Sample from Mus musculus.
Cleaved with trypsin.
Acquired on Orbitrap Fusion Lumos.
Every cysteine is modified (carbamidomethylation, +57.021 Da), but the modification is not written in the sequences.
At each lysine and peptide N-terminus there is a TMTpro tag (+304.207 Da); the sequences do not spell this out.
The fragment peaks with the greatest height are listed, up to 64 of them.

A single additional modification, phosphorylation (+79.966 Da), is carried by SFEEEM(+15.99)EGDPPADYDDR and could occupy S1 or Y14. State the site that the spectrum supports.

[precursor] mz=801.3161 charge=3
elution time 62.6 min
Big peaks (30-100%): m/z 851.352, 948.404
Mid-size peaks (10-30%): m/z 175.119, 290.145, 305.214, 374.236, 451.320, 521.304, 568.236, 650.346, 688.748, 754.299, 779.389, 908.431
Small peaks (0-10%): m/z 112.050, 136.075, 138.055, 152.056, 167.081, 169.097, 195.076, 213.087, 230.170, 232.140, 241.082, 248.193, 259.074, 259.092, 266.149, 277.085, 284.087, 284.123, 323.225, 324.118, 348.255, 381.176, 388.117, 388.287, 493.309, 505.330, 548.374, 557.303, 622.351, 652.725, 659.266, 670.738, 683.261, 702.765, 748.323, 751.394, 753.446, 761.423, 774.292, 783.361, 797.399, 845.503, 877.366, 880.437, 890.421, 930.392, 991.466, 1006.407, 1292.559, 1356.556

The site of modification is S1; the peptide is S(+79.97)FEEEM(+15.99)EGDPPADYDDR. Take y4 at 568.236, y7 at 851.352 and y8 at 948.404: this evidence fits S1 and not Y14.

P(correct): 99%
Identified fragments:
ion	m/z
y1	175.119
y2	290.145
y4	568.236
y5	683.261
y6	754.299
y7	851.352
y8	948.404
b3	748.323
b4	877.366
b5	1006.407
y8-H2O	930.392
b2-H3PO4	521.304
b3-H3PO4	650.346
b4-H3PO4	779.389
b5-H3PO4	908.431
b9-H3PO4	1356.556
int PA	169.097
int DP	213.087
int EE-H2O	241.082
int EM(+15.99)-H2O	259.074
int EE	259.092
int PPA	266.149
int EM(+15.99)	277.085
int PAD	284.123
int DPPA	381.176
int PPADYD	659.266
imm. Y	136.075
whole tag	305.214